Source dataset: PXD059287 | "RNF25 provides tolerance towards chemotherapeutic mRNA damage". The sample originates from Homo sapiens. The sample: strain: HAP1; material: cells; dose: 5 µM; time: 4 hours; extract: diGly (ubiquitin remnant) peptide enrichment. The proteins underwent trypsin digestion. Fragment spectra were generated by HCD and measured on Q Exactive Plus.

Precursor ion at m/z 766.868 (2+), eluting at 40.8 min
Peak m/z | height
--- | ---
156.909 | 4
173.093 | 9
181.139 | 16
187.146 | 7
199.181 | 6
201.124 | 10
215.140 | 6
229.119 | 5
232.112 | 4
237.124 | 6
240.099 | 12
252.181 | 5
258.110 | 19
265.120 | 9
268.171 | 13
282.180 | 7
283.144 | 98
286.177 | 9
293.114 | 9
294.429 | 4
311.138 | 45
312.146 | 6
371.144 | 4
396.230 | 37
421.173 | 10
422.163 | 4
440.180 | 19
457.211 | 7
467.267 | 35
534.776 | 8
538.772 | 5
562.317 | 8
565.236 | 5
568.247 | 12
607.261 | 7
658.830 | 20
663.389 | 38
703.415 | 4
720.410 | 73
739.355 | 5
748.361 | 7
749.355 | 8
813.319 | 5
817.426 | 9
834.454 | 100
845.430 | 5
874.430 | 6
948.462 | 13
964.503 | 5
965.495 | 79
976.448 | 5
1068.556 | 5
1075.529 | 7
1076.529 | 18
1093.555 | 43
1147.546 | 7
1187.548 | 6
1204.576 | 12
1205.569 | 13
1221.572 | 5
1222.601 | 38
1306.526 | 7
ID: FYEQMNGPVAGASR[Label:13C(6)] [very strong, 99%]
Bonds covered: 10 of 13; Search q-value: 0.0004; From protein: Elongation factor 1-delta (EEF1D, P29692); Location: 25-38; Organism: Homo sapiens
Annotation: 181.14 -> y(1), 240.10 -> internal EQ-H2O, 258.11 -> internal EQ, 265.12 -> internal YE-CO, 268.17 -> y(2), 283.14 -> a(2), 293.11 -> internal YE, 311.14 -> b(2), 396.23 -> y(4), 421.17 -> internal YEQ, 440.18 -> b(3), 467.27 -> y(5), 538.77 -> y(11)-NH3++, 568.25 -> b(4), 663.39 -> y(7), 720.41 -> y(8), 813.32 -> b(6), 817.43 -> y(9)-NH3, 834.45 -> y(9), 948.46 -> y(10)-NH3, 965.50 -> y(10), 1076.53 -> y(11)-NH3, 1093.56 -> y(11), 1204.58 -> y(12)-H2O, 1205.57 -> y(12)-NH3, 1222.60 -> y(12)